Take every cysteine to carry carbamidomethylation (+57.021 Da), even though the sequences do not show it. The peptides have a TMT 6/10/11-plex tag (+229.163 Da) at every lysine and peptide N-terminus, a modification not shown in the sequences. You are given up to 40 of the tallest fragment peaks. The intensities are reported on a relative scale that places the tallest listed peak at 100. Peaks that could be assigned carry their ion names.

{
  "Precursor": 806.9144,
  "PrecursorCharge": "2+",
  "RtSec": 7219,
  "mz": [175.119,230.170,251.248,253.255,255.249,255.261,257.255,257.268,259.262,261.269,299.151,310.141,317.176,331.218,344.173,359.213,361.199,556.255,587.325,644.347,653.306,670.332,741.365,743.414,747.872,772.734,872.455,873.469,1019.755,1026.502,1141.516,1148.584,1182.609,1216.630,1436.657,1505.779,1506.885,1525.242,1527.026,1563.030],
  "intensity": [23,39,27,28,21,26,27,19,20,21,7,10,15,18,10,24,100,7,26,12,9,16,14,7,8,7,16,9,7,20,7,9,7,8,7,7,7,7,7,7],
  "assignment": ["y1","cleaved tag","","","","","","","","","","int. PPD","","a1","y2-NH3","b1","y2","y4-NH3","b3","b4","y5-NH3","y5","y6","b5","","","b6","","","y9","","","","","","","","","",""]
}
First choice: ELN[+0.9840]GVEAPPDWR, 99%
Mods: deamidation on N3; Chemical formula: C69[13C]4H110N17[15N]O23; Calculated monoisotopic mass: 1611.8096 Da; Mass error: +2.9 ppm; Explained intensity: 53%; Bonds covered: 8 of 11; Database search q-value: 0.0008; From protein: Glutamate carboxypeptidase 2 (MGAL_10B071643, A0A8B6F005); Residues: 360-371; Taxon: Mytilus galloprovincialis; Residues the ladder does not order: L2-N3, P8-D10

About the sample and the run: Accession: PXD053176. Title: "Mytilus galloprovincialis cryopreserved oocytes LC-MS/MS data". The sample was sourced from Mytilus galloprovincialis. The sample: material: oocytes; multiplexed conditions: seawater control, DMSO 1.5 M, ethylene glycol 1.5 M, each cryoprotectant with flash freezing or monitored slow freezing; fraction: 2. Enzyme: trypsin. Data were collected on LTQ Orbitrap Elite.